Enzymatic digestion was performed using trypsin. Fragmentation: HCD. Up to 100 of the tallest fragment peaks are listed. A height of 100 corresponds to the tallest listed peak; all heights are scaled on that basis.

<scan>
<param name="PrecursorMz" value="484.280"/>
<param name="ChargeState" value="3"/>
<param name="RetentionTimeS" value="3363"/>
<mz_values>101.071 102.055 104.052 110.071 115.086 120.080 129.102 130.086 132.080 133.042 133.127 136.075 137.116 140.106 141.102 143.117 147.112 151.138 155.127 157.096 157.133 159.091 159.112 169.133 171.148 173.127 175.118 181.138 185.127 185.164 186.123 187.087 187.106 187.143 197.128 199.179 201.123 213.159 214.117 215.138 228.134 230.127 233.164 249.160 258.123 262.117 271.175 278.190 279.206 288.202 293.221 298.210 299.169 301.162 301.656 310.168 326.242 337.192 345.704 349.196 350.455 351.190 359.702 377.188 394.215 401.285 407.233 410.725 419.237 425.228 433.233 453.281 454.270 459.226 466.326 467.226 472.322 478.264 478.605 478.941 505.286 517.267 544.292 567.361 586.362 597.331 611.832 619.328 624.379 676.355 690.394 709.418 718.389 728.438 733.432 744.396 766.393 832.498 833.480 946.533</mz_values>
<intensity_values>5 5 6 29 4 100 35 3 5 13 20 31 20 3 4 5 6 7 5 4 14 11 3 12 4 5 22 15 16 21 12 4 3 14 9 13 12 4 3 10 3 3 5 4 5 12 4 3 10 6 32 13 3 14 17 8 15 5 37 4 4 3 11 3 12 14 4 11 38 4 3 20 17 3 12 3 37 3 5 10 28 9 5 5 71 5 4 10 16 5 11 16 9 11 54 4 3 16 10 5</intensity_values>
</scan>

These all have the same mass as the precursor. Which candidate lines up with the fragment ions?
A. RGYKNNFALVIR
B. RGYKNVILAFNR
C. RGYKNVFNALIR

C = RGYKNVFNALIR. In terms of matched b and y ions, the counts are 8 for A, 10 for B and 15 for C.

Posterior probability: 0.99
What each peak is: 120.080 imm. F; 136.075 imm. Y; 175.118 y1+; 271.175 y2-NH3+; 288.202 y2+; 298.210 ALI internal; 299.169 NAL internal; 301.162 b5-H2O++; 301.656 b5-NH3++; 310.168 b5++; 349.196 a3+; 351.190 b6-NH3++; 359.702 b6++; 377.188 b3+; 401.285 y3+; 433.233 b7++; 472.322 y4+; 478.605 precursor-NH3+++; 505.286 b4+; 517.267 b9-NH3++; 586.362 y5+; 619.328 b5+; 718.389 b6+; 733.432 y6+; 832.498 y7+; 946.533 y8+